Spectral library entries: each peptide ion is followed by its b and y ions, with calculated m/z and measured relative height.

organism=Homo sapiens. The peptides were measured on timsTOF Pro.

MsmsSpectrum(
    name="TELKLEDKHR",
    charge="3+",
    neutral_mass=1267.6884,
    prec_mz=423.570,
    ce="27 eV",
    msms=[(925.521, 801, "y7"), (797.426, 347, "y6"), (714.403, 497, "b6"), (684.342, 987, "y5"), (555.300, 616, "y4"), (519.806, 502, "y8(2+)"), (472.277, 299, "b4"), (440.273, 479, "y3"), (399.217, 467, "y6(2+)"), (342.675, 999, "y5(2+)"), (312.178, 616, "y2")]
)

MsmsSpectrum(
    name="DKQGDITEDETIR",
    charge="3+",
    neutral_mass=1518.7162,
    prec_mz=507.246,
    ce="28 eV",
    msms=[(863.411, 280, "y7"), (762.363, 531, "y6"), (633.320, 761, "y5"), (544.236, 531, "b5"), (518.293, 915, "y4"), (389.251, 999, "y3"), (288.203, 545, "y2")]
)

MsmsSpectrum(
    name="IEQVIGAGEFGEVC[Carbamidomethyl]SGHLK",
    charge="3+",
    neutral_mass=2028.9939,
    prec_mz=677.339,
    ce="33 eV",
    msms=[(1447.663, 290, "y14"), (1319.605, 530, "y12"), (1133.541, 380, "y10"), (986.472, 999, "y9"), (958.962, 524, "y18(2+)"), (929.451, 614, "y8"), (897.468, 257, "b9"), (885.909, 714, "b17(2+)"), (800.408, 553, "y7"), (780.877, 491, "y15(2+)"), (724.335, 524, "y14(2+)"), (711.404, 368, "b7"), (701.340, 592, "y6"), (660.306, 569, "y12(2+)"), (631.795, 703, "y11(2+)"), (583.345, 352, "b5"), (567.274, 725, "y10(2+)"), (541.309, 435, "y5"), (470.261, 519, "b4"), (454.277, 497, "y4"), (397.256, 419, "y3"), (371.193, 558, "b3"), (351.174, 123, "y6(2+)"), (260.197, 391, "y2")]
)

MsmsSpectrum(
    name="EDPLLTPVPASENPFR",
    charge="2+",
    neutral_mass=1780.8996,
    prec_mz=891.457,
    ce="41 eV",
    msms=[(1440.785, 117, "y13"), (1327.700, 162, "y12"), (1214.616, 185, "y11"), (1113.569, 999, "y10"), (1016.516, 219, "y9"), (917.448, 730, "y8"), (865.467, 198, "b8"), (766.398, 326, "b7"), (749.358, 235, "y6"), (669.345, 608, "b6"), (568.298, 707, "b5"), (533.283, 274, "y4"), (455.214, 511, "b4"), (419.240, 216, "y3"), (342.130, 183, "b3"), (322.187, 235, "y2"), (245.077, 282, "b2")]
)

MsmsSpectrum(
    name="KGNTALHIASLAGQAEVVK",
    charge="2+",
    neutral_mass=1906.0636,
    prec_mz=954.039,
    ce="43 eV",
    msms=[(1322.743, 639, "y13"), (1001.563, 608, "y10"), (906.516, 906, "b9"), (835.478, 876, "b8"), (801.446, 968, "y8"), (722.394, 762, "b7"), (673.388, 598, "y6"), (585.336, 999, "b6"), (545.329, 566, "y5")]
)

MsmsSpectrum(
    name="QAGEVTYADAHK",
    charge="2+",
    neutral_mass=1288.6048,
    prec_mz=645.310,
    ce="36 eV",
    msms=[(1161.553, 180, "y11"), (1143.506, 10, "b11"), (1090.516, 267, "y10"), (1033.495, 94, "y9"), (1006.448, 142, "b10"), (904.452, 287, "y8"), (805.384, 999, "y7"), (704.336, 509, "y6"), (586.283, 140, "b6"), (541.273, 171, "y5"), (485.235, 126, "b5"), (470.236, 179, "y4"), (386.167, 222, "b4"), (355.209, 228, "y3"), (284.172, 168, "y2"), (257.124, 122, "b3")]
)

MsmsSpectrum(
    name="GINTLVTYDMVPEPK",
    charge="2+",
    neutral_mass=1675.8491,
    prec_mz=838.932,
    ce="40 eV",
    msms=[(1506.751, 73, "y13"), (1392.708, 138, "y12"), (1291.660, 108, "y11"), (1207.603, 81, "b11"), (1178.576, 999, "y10"), (1108.534, 200, "b10"), (1079.508, 990, "y9"), (978.460, 549, "y8"), (977.494, 53, "b9"), (862.467, 82, "b8"), (815.397, 411, "y7"), (700.370, 201, "y6"), (699.404, 170, "b7"), (598.356, 433, "b6"), (569.329, 391, "y5"), (499.287, 391, "b5"), (470.261, 553, "y4"), (386.203, 514, "b4"), (285.156, 117, "b3"), (244.166, 206, "y2")]
)

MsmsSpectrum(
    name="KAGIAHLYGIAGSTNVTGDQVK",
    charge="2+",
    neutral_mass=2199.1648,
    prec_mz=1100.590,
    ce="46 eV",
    msms=[(1176.585, 461, "y12"), (961.495, 444, "y9"), (854.488, 478, "b8"), (691.425, 751, "b7"), (647.336, 598, "y6"), (578.341, 999, "b6"), (441.282, 683, "b5")]
)

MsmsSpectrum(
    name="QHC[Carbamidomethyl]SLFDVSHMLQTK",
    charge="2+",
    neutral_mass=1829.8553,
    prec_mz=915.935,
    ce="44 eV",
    msms=[(1405.714, 367, "y12"), (1342.567, 695, "b11"), (1205.598, 414, "y10"), (1058.530, 757, "y9"), (987.435, 359, "b8"), (888.367, 445, "b7"), (844.435, 734, "y7"), (620.344, 999, "y5"), (513.187, 445, "b4"), (489.303, 687, "y4"), (426.155, 960, "b3"), (376.219, 804, "y3"), (266.125, 796, "b2")]
)

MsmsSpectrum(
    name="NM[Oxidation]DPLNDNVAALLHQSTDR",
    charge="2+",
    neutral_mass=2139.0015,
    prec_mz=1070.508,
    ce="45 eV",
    msms=[(1284.589, 409, "b12"), (969.511, 932, "y8"), (930.362, 780, "b8"), (816.319, 466, "b7"), (743.343, 999, "y6"), (587.249, 790, "b5"), (478.226, 904, "y4"), (290.146, 828, "y2")]
)